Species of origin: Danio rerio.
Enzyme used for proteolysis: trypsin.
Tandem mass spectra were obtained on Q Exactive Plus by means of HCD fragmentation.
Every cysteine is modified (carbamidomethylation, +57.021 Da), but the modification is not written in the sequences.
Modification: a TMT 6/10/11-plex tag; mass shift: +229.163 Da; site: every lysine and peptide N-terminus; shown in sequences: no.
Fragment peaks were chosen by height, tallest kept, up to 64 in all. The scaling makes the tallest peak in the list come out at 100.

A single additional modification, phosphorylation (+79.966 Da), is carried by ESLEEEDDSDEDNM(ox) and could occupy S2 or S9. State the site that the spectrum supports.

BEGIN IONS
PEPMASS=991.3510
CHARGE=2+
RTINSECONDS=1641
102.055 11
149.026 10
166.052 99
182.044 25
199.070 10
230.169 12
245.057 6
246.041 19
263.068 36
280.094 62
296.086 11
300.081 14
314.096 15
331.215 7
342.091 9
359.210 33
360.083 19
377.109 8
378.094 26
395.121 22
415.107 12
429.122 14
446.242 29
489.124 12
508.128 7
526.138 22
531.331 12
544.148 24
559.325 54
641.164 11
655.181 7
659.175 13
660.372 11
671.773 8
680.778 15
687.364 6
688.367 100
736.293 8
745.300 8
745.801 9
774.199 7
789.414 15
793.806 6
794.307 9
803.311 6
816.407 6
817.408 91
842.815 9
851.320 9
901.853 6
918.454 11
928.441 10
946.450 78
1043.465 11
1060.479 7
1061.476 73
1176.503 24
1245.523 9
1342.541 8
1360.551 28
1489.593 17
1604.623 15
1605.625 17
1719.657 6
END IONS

The modification is placed on S9, which gives ESLEEEDDS(ph)DEDNM(ox). Compatible with b4 at 688.367, b5 at 817.408 and b6 at 946.450: S9. Not compatible: S2.

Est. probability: 99%
Fragment ions: y1 +M(ox) = 166.052; y2 +N = 280.094; y3 +D = 395.121; b1 +E = 359.210; b2 +S = 446.242; b3 +L = 559.325; b4 +E = 688.367; b5 +E = 817.408; b6 +E = 946.450; b7 +D = 1061.476; b8 +D = 1176.503; y2-NH3 = 263.068; y3-H2O = 377.109; y3-NH3 = 378.094; b6-H2O = 928.441; b7-H2O = 1043.465; b9-H3PO4 = 1245.523; b10-H3PO4 = 1360.551; b11-H3PO4 = 1489.593; b12-H3PO4 = 1604.623; a1 = 331.215; a3 = 531.331; a4 = 660.372; a5 = 789.414; a6 = 918.454; immonium E = 102.055; cleaved tag = 230.169; b12-H3PO4 isotope = 1605.625